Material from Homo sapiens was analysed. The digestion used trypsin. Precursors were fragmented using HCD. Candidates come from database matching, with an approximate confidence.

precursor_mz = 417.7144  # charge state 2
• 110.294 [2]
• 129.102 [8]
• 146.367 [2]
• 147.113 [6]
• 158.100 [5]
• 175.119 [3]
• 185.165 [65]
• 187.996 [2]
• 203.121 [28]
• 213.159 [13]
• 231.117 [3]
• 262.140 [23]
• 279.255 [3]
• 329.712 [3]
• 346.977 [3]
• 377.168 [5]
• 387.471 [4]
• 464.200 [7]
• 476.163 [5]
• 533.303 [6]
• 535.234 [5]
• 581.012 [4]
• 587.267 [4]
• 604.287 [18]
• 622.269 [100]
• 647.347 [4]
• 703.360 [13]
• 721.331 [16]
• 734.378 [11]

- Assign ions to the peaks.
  [(147.113, "y1 +K"), (262.140, "y2 +D"), (377.168, "y3 +D"), (464.200, "y4 +S"), (535.234, "y5 +A"), (622.269, "y6 +S"), (721.331, "y7 +V"), (213.159, "b2 +LV"), (129.102, "y1-H2O"), (185.165, "a2")]

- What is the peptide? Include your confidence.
  1) LVSASDDK	98%

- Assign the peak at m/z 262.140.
  The ion y2 gives the peak at m/z 262.140; it corresponds to the last 2 residues (DK), charge 1+.

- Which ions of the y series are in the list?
  y1, y2, y3, y4, y5, y6 and y7.

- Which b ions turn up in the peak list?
  b2.